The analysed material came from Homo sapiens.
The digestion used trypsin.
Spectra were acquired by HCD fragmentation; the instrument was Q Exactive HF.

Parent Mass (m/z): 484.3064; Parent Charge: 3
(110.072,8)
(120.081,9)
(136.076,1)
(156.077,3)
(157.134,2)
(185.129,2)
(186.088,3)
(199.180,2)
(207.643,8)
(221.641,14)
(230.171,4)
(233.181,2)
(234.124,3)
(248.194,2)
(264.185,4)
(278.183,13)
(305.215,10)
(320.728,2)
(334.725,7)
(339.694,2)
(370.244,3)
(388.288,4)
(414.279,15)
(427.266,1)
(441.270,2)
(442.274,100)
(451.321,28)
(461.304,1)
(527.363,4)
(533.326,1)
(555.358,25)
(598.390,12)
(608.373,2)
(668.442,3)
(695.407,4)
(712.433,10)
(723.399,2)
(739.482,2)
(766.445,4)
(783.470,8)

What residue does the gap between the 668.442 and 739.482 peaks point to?
For a gap of 71.040, the match is alanine (A), with residue mass 71.037.

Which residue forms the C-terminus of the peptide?
The residue is lysine (K).

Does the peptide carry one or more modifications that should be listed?
Yes, the following: a TMTpro tag on the N-terminus and a TMTpro tag on K7.

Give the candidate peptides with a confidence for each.
[TMTpro]-HILANFK[TMTpro] (0.99)

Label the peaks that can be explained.
442.27 (b1) | 451.32 (y1) | 555.36 (b2) | 414.28 (a1) | 221.64 (b1++) | 278.18 (b2++) | 598.39 (y2) | 305.22 (tag ion) | 712.43 (y3) | 120.08 (imm(F)) | 110.07 (imm(H)) | 783.47 (y4) | 334.73 (b3++) | 527.36 (a2) | 695.41 (y3-NH3) | 766.45 (y4-NH3) | 668.44 (b3) | 370.24 (b4++) | 186.09 (AN internal) | 157.13 (LA-CO internal) | 185.13 (LA internal) | 739.48 (b4) | 427.27 (b5++)

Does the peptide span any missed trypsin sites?
No, none.

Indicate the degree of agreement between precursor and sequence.
The m/z calculates to 484.3057, so the error is +1.4 ppm.